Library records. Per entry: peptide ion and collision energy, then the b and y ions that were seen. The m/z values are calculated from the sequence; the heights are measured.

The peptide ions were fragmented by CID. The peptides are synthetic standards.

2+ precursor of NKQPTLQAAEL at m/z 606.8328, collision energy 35
```text
243.145   310 [b2]
261.145   90 [y2]
332.182   50 [y3]
371.204   310 [b3]
403.219   80 [y4]
441.246   50 [b8(2+)]
468.257   70 [b4]
476.764   160 [b9(2+)]
531.277   260 [y5]
541.285   999 [b10(2+)]
549.811   40 [y10(2+)]
569.304   130 [b5]
644.361   80 [y6]
682.388   280 [b6]
745.409   30 [y7]
810.447   270 [b7]
842.462   490 [y8]
881.484   150 [b8]
952.521   390 [b9]
970.520   340 [y9]
1081.564   40 [b10]
```

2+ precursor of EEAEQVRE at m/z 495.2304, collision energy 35
```text
148.060   100 [y1]
259.092   70 [b2]
266.148   20 [y4(2+)]
304.162   999 [y2]
330.130   90 [b3]
330.669   20 [y5(2+)]
366.188   200 [y6(2+)]
403.230   430 [y3]
421.704   619 [b7(2+)]
430.709   110 [y7(2+)]
459.172   90 [b4]
531.289   559 [y4]
587.231   50 [b5]
660.331   210 [y5]
686.299   90 [b6]
731.368   200 [y6]
842.400   190 [b7]
```

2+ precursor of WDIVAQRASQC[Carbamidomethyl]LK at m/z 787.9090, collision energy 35
```text
260.197   10 [y2]
302.114   80 [b2]
415.198   40 [b3]
420.228   70 [y3]
495.761   20 [y8(2+)]
514.266   20 [b4]
531.280   70 [y9(2+)]
548.286   10 [y4]
578.299   10 [b10(2+)]
580.814   50 [y10(2+)]
585.303   20 [b5]
635.318   50 [y5]
637.356   999 [y11(2+)]
658.314   60 [b11(2+)]
694.869   30 [y12(2+)]
706.355   70 [y6]
713.362   30 [b6]
714.856   20 [b12(2+)]
862.456   50 [y7]
869.463   70 [b7]
940.500   50 [b8]
990.515   60 [y8]
1027.532   60 [b9]
1061.552   170 [y9]
1155.591   120 [b10]
1160.620   60 [y10]
1273.704   10 [y11]
1315.621   50 [b11]
1428.705   90 [b12]
```

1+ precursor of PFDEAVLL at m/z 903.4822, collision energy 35
```text
360.155   210 [b3]
415.292   30 [y4]
489.198   120 [b4]
544.334   10 [y5]
560.235   210 [b5]
659.361   749 [y6]
772.388   999 [b7]
```

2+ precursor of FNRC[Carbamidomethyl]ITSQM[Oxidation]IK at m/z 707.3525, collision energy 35
```text
578.250   999 [b4]
622.323   333 [y5]
633.818   333 [y10(2+)]
691.334   666 [b5]
792.382   666 [b6]
1007.473   666 [b8]
1154.508   666 [b9]
1267.592   666 [b10]
```

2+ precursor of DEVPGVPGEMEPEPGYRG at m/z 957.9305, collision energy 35
```text
452.225   40 [y4]
498.219   20 [b5]
549.278   60 [y5]
597.288   150 [b6]
659.790   40 [y12(2+)]
775.373   80 [y7]
786.362   999 [y15(2+)]
835.896   90 [y16(2+)]
900.417   10 [y17(2+)]
904.416   30 [y8]
920.415   30 [b17(2+)]
1011.445   10 [b10]
1035.456   20 [y9]
1140.488   50 [b11]
1318.573   569 [y12]
1366.583   50 [b13]
1571.716   40 [y15]
```

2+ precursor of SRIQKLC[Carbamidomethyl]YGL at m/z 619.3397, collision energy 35
```text
189.123   20 [y2]
244.140   200 [b2]
307.193   50 [b5(2+)]
352.187   200 [y3]
357.224   190 [b3]
363.735   70 [b6(2+)]
377.202   10 [y6(2+)]
441.231   20 [y7(2+)]
443.750   180 [b7(2+)]
485.283   989 [b4]
497.773   120 [y8(2+)]
512.217   450 [y4]
525.282   310 [b8(2+)]
553.792   589 [b9(2+)]
575.824   150 [y9(2+)]
613.378   549 [b5]
625.301   10 [y5]
726.462   999 [b6]
753.396   270 [y6]
881.455   50 [y7]
886.493   320 [b7]
994.539   130 [y8]
1049.556   40 [b8]
1106.578   30 [b9]
```